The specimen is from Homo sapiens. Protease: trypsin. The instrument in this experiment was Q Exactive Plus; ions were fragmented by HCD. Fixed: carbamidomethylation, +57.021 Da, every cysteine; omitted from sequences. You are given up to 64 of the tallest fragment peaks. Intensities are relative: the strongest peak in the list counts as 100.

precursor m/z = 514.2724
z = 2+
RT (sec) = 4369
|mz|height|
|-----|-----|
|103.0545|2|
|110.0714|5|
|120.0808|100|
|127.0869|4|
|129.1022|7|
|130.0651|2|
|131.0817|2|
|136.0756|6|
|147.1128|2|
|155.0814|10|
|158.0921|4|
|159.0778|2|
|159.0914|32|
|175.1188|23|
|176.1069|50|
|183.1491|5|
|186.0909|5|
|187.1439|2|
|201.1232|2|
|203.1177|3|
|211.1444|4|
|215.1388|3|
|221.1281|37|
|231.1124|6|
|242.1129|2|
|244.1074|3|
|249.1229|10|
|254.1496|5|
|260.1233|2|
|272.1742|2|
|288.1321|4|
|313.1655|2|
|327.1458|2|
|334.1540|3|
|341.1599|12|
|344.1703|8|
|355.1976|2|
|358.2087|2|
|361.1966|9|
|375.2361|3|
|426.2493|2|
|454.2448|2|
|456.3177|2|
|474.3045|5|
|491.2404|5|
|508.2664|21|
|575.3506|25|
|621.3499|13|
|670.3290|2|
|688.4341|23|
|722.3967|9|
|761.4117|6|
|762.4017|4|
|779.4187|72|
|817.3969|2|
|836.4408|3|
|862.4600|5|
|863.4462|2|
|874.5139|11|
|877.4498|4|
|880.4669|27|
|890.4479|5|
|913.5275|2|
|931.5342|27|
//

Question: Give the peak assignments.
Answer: 120.08 imm. F, 779.42 y6, 221.13 a2, 159.09 imm. W, 880.47 y7, 175.12 y1, 508.27 y3, 621.35 y4, 249.12 b2, 361.20 y2, 722.40 y5, 344.17 y2-NH3, 761.41 y6-H2O, 231.11 b2-H2O, 862.46 y7-H2O, 491.24 y3-NH3, 158.09 y1-NH3, 288.13 b3-H2O, 215.14 int. TL, 334.15 int. FW, 159.08 int. TG, 242.11 int. TGT-H2O, 863.45 y7-NH3, 260.12 int. TGT, 131.08 int. TG-CO, 187.14 int. TL-CO

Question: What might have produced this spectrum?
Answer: FTGTLFWR
Estimated probability: 99%

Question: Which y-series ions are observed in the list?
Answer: y1, y2, y3, y4, y5, y6 and y7.

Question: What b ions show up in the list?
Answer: b2.